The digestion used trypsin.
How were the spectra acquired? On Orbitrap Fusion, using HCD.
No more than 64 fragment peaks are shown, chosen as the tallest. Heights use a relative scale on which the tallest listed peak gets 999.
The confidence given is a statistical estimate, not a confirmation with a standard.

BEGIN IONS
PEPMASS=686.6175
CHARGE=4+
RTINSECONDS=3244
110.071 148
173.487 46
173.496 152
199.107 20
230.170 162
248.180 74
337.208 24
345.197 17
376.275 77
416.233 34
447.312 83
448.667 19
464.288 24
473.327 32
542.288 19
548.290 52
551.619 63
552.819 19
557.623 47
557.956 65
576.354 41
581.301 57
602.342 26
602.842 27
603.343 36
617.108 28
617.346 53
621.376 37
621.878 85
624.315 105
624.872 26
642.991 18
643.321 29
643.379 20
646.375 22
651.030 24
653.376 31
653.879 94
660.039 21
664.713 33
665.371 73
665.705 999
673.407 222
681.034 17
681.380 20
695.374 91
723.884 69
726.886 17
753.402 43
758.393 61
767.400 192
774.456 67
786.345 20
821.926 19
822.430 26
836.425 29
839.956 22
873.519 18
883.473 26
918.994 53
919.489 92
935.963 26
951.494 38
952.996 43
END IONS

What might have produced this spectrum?
[+229.1629]-GEPGK[+229.1629]FEAN[+0.9840]GSHAEVTPEAK[+229.1629]
Match confidence: highly likely, 95%
Close rivals: none in contention

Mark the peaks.
110.07 (immonium H), 230.17 (tag ion), 337.21 (y4++), 376.28 (y1), 416.23 (b2), 447.31 (y2), 464.29 (b5++), 557.62 (b12+++), 557.96 (b12+++ isotope), 576.35 (y3), 581.30 (b13+++), 602.34 (b7++), 602.84 (b7++ isotope), 603.34 (b7++ 2nd isotope), 624.32 (b14+++), 673.41 (y4), 695.37 (b9++), 723.88 (b10++), 758.39 (b11-H2O++), 767.40 (b11++), 774.46 (y5), 873.52 (y6), 935.96 (b14++)